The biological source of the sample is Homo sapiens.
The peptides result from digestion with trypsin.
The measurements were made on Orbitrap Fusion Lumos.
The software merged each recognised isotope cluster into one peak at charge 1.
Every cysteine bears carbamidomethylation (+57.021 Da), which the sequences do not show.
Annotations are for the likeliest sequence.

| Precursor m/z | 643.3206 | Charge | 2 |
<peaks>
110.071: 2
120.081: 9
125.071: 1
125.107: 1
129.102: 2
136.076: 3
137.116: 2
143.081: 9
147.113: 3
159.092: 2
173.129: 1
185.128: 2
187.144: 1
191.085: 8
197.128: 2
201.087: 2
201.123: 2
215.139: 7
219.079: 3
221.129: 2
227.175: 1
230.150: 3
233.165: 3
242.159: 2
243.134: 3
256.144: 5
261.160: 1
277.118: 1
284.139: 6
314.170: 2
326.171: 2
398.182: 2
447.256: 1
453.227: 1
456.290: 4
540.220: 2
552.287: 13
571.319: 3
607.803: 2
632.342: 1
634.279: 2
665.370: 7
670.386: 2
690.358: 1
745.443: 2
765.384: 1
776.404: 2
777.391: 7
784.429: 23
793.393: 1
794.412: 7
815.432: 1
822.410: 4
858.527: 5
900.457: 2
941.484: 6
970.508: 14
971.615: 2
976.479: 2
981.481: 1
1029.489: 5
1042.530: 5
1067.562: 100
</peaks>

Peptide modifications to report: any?
The answer is yes: a heavy SILAC label on K11.

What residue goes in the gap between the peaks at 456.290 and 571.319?
Gap: 115.029 | Match: aspartate (D) | Residue mass: 115.027

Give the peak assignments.
1067.56 → y(9)
784.43 → y(7)
970.51 → y(8)
191.09 → a(2)
215.14 → internal-TL
284.14 → internal-PW
256.14 → internal-PW-CO
456.29 → y(4)
571.32 → y(5)
219.08 → b(2)
398.18 → internal-PWN
201.12 → internal-LS
159.09 → imm. W
137.12 → y(1)-H2O
670.39 → y(6)
197.13 → internal-TL-H2O
242.16 → y(2)
173.13 → internal-LS-CO
187.14 → internal-TL-CO

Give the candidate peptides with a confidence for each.
SMPWNVDTLSK(+8)
Posterior probability: 0.99

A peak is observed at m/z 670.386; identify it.
The ion at m/z 670.386 is y(6), corresponding to the last 6 residues (VDTLSK), charge 1+.

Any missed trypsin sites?
Missed sites: 0.